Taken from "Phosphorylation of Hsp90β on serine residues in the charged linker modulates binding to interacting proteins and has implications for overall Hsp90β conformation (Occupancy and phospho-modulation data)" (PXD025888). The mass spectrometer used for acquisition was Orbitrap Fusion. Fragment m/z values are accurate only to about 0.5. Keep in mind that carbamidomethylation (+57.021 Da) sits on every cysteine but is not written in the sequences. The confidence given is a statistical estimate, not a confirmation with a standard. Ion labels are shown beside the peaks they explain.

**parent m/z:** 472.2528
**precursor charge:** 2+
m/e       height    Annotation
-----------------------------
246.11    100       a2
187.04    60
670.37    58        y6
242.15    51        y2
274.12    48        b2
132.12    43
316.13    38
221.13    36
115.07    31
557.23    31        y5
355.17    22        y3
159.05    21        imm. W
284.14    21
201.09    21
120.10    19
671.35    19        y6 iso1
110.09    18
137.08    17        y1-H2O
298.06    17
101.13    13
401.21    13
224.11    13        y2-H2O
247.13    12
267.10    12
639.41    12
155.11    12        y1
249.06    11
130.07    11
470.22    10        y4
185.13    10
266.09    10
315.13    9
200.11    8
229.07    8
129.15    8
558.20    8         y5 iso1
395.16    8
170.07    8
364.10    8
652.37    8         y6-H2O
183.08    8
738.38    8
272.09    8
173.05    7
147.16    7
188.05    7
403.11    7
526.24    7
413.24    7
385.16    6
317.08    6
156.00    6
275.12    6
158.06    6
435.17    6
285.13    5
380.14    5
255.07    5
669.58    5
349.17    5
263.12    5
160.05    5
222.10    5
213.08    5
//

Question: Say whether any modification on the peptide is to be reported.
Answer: Yes, the peptide carries a heavy SILAC label on K8.

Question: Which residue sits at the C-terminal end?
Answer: K, lysine.

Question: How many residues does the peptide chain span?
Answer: The peptide is 8 residues long.

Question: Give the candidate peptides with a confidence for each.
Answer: SWLSDISK(+8) - 99%

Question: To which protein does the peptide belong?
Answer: Prolyl 3-hydroxylase OGFOD1 (OGFOD1, Q8N543), residues 125 to 132.

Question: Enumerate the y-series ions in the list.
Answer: y1, y2, y3, y4, y5 and y6.

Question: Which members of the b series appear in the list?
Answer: b2.

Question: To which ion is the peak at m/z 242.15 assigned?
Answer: The ion y2 gives the peak at m/z 242.15; it corresponds to the last 2 residues (SK), charge 1+.